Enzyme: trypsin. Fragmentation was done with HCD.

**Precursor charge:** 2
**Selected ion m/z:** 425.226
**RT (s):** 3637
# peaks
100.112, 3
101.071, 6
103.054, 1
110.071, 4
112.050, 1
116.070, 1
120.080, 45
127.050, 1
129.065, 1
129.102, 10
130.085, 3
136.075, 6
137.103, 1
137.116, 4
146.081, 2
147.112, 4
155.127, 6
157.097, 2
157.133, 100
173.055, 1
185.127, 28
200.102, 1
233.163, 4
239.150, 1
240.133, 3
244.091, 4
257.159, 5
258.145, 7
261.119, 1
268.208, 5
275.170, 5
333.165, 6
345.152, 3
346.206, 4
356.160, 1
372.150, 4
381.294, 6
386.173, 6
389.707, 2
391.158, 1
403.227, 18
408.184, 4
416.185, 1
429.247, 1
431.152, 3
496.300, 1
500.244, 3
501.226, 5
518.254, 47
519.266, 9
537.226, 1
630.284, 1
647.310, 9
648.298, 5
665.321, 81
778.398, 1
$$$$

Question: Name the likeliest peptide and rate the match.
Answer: ALFN(deam)GAQK
Probability: 0.99
Also possible: none close

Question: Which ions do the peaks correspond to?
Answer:
  101.071 immonium Q
  120.080 immonium F
  129.065 int(GA)
  129.102 y1-H2O
  130.085 y1-NH3
  147.112 y1
  157.133 a2
  173.055 int(N(deam)G)
  185.127 b2
  200.102 int(AQ)
  244.091 int(N(deam)GA)
  257.159 y2-H2O
  258.145 y2-NH3
  275.170 y2
  333.165 y6++
  346.206 y3
  372.150 int(N(deam)GAQ)
  389.707 y7++
  391.158 int(FN(deam)GA)
  403.227 y4
  501.226 y5-NH3
  518.254 y5
  648.298 y6-NH3
  665.321 y6
  778.398 y7

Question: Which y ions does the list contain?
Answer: y1, y2, y3, y4, y5, y6 and y7.